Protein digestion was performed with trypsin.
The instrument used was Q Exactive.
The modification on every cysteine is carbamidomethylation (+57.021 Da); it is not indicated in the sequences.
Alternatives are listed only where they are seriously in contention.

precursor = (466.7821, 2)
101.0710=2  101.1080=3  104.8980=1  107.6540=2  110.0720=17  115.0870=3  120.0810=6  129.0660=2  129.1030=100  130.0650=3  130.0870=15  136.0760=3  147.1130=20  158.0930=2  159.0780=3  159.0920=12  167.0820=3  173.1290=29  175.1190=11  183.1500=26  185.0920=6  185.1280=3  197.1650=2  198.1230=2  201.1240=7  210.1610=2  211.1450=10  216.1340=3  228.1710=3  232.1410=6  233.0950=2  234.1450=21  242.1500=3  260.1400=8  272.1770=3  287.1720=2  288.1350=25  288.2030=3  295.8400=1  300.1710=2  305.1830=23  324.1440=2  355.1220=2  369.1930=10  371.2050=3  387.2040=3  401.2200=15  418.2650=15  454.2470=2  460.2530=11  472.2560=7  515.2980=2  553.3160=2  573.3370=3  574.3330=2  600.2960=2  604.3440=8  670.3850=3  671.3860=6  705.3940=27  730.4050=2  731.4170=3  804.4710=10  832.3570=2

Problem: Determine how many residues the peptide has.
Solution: A total of 8 residues.

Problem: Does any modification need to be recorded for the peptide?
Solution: No reportable modification.

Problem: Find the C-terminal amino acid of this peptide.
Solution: K, that is, lysine.

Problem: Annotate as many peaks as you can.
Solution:
- 147.1130: y1
- 234.1450: y2
- 305.1830: y3
- 418.2650: y4
- 604.3440: y5
- 705.3940: y6
- 228.1710: b2
- 515.2980: b4
- 129.1030: y1-18
- 130.0870: y1-17
- 216.1340: y2-18
- 287.1720: y3-18
- 201.1240: y4-17^2
- 210.1610: b2-18
- 211.1450: b2-17
- 101.1080: a1
- 369.1930: VTW-18 internal
- 387.2040: VTW internal
- 401.2200: TWL internal
- 472.2560: TWLA internal
- 159.0920: imm W

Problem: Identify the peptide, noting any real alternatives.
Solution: KVTWLASK, probability 99%

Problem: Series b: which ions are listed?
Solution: b2 and b4.

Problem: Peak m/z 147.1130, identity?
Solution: The ion y1 gives the peak at m/z 147.1130; it corresponds to the last residue (K), charge 1+.